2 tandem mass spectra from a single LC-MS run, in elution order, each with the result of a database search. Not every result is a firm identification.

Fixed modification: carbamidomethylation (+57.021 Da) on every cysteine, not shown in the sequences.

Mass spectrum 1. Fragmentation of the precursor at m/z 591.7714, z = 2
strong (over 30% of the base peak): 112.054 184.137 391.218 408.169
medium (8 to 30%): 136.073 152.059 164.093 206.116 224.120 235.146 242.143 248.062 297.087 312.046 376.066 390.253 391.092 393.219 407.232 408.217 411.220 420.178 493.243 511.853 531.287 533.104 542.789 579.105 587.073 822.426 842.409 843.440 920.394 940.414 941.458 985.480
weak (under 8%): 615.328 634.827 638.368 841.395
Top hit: ELS[Phospho]EIANQAK, 35%; alternatively anything else, 65%
Assignments: 531.29 -> y5 | 542.79 -> precursor-H3PO4++ | 940.41 -> y8

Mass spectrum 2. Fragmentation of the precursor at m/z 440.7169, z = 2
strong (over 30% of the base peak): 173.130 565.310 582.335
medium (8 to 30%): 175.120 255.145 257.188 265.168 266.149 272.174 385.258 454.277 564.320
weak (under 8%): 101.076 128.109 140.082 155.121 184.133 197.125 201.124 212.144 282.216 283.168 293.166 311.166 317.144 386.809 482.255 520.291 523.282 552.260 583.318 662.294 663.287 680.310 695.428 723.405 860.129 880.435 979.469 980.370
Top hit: IST[Phospho]NIPR, 65%; alternatively anything else, 35%
Assignments: 173.13 -> a2 | 175.12 -> y1 | 201.12 -> b2 | 255.15 -> y2-NH3 | 272.17 -> y2 | 385.26 -> y3 | 582.34 -> y5-H3PO4 | 662.29 -> y5-H2O | 663.29 -> y5-NH3 | 680.31 -> y5 | 880.44 -> precursor

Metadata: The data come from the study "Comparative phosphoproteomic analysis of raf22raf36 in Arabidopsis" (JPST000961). Species: Arabidopsis thaliana. The study examines how the Raf-like kinases Raf36 and Raf22, which act downstream of SnRK2 kinases, shape abscisic acid (ABA) signalling in Arabidopsis. Phosphoproteomes of wild-type and raf22raf36-1 double mutant plants were compared to find proteins phosphorylated downstream of these kinases. Digestion: trypsin. The instrument in this experiment was TripleTOF 5600.